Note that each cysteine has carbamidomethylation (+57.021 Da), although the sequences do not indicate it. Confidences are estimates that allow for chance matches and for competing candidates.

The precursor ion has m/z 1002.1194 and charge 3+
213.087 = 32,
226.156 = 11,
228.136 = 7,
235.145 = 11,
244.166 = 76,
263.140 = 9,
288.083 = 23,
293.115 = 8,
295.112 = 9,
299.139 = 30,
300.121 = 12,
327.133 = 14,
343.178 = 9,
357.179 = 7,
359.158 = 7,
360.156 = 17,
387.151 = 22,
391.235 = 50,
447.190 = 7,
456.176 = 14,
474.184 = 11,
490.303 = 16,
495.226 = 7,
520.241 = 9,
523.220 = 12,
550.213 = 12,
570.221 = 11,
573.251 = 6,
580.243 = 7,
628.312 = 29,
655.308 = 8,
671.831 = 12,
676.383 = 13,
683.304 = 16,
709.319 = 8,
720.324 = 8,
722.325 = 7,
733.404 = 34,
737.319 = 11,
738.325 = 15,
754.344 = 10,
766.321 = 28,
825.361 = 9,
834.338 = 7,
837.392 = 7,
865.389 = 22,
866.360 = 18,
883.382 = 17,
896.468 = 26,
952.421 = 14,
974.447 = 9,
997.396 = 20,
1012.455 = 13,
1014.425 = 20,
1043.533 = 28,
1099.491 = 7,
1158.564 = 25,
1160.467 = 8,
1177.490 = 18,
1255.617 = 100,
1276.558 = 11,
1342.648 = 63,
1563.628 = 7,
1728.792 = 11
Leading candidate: YYENLAEMYVGDDVSPDFYGWVFPK - secure, 99%
Mods: none
Chemical formula: C143H190N28O42S
Cleavages seen: 20 of 24
Protein: Geranylgeranyl diphosphate reductase, chloroplastic (CHLRE_01g050950v5, A8HNE8)
Precursor neutral mass: 3003.336 Da
Stretches of unproven order: G11-D13, P24-K25
Fragment assignments:
213.087 = 32 "PD internal",
226.156 = 11 "y2-H2O",
228.136 = 7 "NL internal",
235.145 = 11 "YV-CO internal",
244.166 = 76 "y2",
263.140 = 9 "YV internal",
288.083 = 23 "GDD internal",
293.115 = 8 "YE internal",
295.112 = 9 "MY internal",
299.139 = 30 "a2",
300.121 = 12 "SPD internal",
327.133 = 14 "b2",
343.178 = 9 "GWV internal",
357.179 = 7 "ENL internal",
359.158 = 7 "unknown",
360.156 = 17 "PDF internal",
387.151 = 22 "VGDD internal",
391.235 = 50 "y3",
447.190 = 7 "SPDF internal",
456.176 = 14 "b3",
474.184 = 11 "unknown",
490.303 = 16 "y4",
495.226 = 7 "unknown",
520.241 = 9 "YENL internal",
523.220 = 12 "EMYV internal",
550.213 = 12 "unknown",
570.221 = 11 "b4",
573.251 = 6 "unknown",
580.243 = 7 "PDFYG internal",
628.312 = 29 "y10²⁺",
655.308 = 8 "a5",
671.831 = 12 "y11²⁺",
676.383 = 13 "y5",
683.304 = 16 "b5",
709.319 = 8 "unknown",
720.324 = 8 "unknown",
722.325 = 7 "unknown",
733.404 = 34 "y6",
737.319 = 11 "b6-NH3",
738.325 = 15 "unknown",
754.344 = 10 "b6",
766.321 = 28 "PDFYGW internal",
825.361 = 9 "unknown",
834.338 = 7 "unknown",
837.392 = 7 "unknown",
865.389 = 22 "unknown",
866.360 = 18 "b7-NH3",
883.382 = 17 "b7",
896.468 = 26 "y7",
952.421 = 14 "unknown",
974.447 = 9 "unknown",
997.396 = 20 "b8-NH3",
1012.455 = 13 "unknown",
1014.425 = 20 "b8",
1043.533 = 28 "y8",
1099.491 = 7 "unknown",
1158.564 = 25 "y9",
1160.467 = 8 "b9-NH3",
1177.490 = 18 "b9",
1255.617 = 100 "y10",
1276.558 = 11 "b10",
1342.648 = 63 "y11",
1563.628 = 7 "b13",
1728.792 = 11 "y15"

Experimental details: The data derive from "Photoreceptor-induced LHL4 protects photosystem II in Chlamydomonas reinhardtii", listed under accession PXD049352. Source species: Chlamydomonas reinhardtii. The sample was digested using trypsin. The mass spectrometer used for acquisition was Orbitrap Exploris 480.